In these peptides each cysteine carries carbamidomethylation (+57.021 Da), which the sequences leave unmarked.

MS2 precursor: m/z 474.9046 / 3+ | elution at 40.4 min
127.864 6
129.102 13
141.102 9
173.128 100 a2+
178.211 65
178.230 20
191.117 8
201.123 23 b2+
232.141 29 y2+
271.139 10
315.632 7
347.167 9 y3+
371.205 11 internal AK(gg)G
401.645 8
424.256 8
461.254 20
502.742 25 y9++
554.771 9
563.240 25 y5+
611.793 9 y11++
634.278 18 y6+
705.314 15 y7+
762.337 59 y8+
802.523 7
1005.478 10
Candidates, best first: {"TVFAK(gg)GAASEDGR": 0.99}
Monoisotopic mass: 1421.6899 Da
Precursor error: +1.4 ppm
Intensity explained: 62%
Bonds covered: 8 of 12
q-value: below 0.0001
Protein match: Multiple PDZ domain protein (MPDZ, O75970)
Location: 2018-2030
Taxon: Homo sapiens
Residues whose order the peaks leave open: T1-V2, F3-A4, S9-E10, G12-R13

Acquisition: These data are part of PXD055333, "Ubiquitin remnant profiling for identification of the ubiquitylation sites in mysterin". The sample was sourced from Homo sapiens. The sample: strain: HEK293T; material: cells; extract: K-ε-GG ubiquitin remnant peptide enrichment. Digest: trypsin. Instrument: Orbitrap Fusion Lumos (fragmentation by HCD).